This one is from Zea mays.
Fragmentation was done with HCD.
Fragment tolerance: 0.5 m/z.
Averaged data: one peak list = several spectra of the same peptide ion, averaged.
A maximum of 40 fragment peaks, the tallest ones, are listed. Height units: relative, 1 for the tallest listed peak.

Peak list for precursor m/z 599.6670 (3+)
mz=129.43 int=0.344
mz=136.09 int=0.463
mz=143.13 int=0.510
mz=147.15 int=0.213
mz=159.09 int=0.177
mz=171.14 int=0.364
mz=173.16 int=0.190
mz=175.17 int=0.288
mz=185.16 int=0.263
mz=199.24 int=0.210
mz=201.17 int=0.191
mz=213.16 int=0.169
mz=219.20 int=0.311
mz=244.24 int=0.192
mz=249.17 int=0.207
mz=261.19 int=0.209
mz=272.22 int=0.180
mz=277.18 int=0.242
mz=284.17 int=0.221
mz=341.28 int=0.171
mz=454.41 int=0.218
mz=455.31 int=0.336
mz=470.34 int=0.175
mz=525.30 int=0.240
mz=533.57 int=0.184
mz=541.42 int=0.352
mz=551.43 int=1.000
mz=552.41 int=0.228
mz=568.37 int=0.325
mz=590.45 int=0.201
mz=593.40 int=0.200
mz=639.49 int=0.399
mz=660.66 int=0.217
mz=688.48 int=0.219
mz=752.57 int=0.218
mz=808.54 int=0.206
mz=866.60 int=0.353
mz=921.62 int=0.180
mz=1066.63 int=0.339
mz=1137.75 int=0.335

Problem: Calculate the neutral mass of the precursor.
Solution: 1795.979 Da, calculated as (m/z − 1.00728) × 3.

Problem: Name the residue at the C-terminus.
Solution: K, that is, lysine.

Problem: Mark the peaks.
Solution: 147.15 [y1 +K]; 284.17 [y2 +H]; 455.31 [y4 +GN]; 568.37 [y5 +I]; 639.49 [y6 +A]; 752.57 [y7 +L]; 866.60 [y8 +N]; 1066.63 [y10 +SL]; 1137.75 [y11 +A]; 171.14 [b2 +VA]; 341.28 [b4-H2O]; 143.13 [a2]

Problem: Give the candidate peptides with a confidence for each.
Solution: VASTTSLASLNLAIGNHK
Conf.: near certain

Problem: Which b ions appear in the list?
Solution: b2.

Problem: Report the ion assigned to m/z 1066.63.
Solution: That peak, m/z 1066.63, is y10: the last 10 residues (SLNLAIGNHK), charge 1+.